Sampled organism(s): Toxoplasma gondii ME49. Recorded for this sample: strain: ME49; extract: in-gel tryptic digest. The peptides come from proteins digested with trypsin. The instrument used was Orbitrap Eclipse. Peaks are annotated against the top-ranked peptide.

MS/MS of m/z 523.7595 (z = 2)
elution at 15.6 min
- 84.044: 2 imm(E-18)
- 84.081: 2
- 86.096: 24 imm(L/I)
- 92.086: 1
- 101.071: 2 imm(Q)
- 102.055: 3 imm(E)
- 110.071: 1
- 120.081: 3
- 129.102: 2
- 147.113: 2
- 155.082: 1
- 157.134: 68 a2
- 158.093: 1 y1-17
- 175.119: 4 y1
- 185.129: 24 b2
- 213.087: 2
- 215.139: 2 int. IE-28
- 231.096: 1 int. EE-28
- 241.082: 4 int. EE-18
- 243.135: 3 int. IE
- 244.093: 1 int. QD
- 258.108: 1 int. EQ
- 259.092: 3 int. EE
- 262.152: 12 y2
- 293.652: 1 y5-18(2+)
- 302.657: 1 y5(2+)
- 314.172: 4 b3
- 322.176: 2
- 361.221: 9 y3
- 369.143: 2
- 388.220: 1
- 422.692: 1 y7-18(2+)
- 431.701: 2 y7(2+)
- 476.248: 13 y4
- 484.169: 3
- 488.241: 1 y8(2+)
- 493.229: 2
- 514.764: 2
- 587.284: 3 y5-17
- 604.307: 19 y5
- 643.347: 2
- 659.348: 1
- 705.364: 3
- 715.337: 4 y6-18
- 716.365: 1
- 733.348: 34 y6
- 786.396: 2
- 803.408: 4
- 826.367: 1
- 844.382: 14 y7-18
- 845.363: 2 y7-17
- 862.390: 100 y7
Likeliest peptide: AIEEQDVSR
Assignment confidence: 99%
PTMs: none; Chemical formula: C42H71N13O18; Calculated mass: 1045.5040 Da; Precursor mass error: +0.4 ppm; Backbone bonds with an ion: 8 of 8; Protein match: Transmembrane protein (TGRH88_077210, A0A7J6K519); Protein positions: 277-285; Species: Toxoplasma gondii; Precursor neutral mass: 1045.504 Da